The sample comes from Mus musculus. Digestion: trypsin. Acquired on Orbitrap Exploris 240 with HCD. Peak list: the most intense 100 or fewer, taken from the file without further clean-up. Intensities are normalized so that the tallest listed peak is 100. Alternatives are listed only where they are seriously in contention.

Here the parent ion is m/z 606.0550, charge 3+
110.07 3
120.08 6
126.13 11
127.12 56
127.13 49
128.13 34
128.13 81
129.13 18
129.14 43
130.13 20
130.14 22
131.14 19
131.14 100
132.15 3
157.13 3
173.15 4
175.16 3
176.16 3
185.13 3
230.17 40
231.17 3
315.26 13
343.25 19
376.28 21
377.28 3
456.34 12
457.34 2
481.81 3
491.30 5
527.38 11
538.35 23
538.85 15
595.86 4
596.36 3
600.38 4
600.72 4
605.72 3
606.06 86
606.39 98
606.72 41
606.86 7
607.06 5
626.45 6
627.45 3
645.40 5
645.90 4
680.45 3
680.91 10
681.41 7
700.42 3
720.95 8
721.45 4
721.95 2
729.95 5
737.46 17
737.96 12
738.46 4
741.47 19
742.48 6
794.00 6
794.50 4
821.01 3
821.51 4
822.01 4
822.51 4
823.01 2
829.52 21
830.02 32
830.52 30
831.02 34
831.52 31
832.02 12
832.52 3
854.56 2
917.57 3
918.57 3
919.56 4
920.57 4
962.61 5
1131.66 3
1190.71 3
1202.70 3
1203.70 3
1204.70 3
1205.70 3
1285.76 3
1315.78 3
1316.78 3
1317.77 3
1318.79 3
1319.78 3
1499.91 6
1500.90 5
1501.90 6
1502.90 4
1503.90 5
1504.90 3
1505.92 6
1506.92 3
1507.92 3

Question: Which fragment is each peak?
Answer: 126.13 = reporter ion, 127.12 = reporter ion, 127.13 = reporter ion, 128.13 = reporter ion, 128.13 = reporter ion, 129.13 = reporter ion, 129.14 = reporter ion, 130.13 = reporter ion, 130.14 = reporter ion, 131.14 = reporter ion, 131.14 = reporter ion, 132.15 = reporter ion 13C, 157.13 = int. IA-CO, 185.13 = int. IA, 230.17 = cleaved tag, 231.17 = cleaved tag 13C, 315.26 = a1, 343.25 = b1, 376.28 = y1, 377.28 = y1 13C, 456.34 = b2, 457.34 = b2 13C, 481.81 = y4²⁺, 491.30 = y2, 527.38 = b3, 538.35 = y5²⁺, 538.85 = y5²⁺ 13C, 595.86 = y6²⁺, 596.36 = y6²⁺ 13C, 600.38 = precursor-NH3³⁺, 600.72 = precursor-NH3³⁺ 13C, 606.06 = precursor³⁺, 606.39 = precursor³⁺ 13C, 606.72 = precursor³⁺ 13C2, 607.06 = precursor³⁺ 13C3, 626.45 = b4, 627.45 = b4 13C, 645.40 = y7²⁺, 645.90 = y7²⁺ 13C, 680.91 = y8²⁺, 681.41 = y8²⁺ 13C, 700.42 = int. DINK[TMT6plex], 720.95 = b9²⁺, 721.45 = b9²⁺ 13C, 721.95 = b9²⁺ 13C2, 737.46 = y9²⁺, 737.96 = y9²⁺ 13C, 738.46 = y9²⁺ 13C2, 741.47 = b5, 742.48 = b5 13C, 854.56 = b6, 962.61 = y4, 1190.71 = y6

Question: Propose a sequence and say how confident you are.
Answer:
- [TMT6plex]-IIAVDINK[TMT6plex]DK[TMT6plex]	high, 99%

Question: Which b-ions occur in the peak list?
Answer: b1, b2, b3, b4, b5, b6 and b9.

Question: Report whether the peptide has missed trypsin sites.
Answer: Yes, 1: after K8.

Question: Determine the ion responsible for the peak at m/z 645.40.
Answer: m/z 645.40 is identified as y7²⁺, representing the last 7 residues (VDINKDK), charge 2+.

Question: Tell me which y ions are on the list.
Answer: y1, y2, y4, y5, y6, y7, y8 and y9.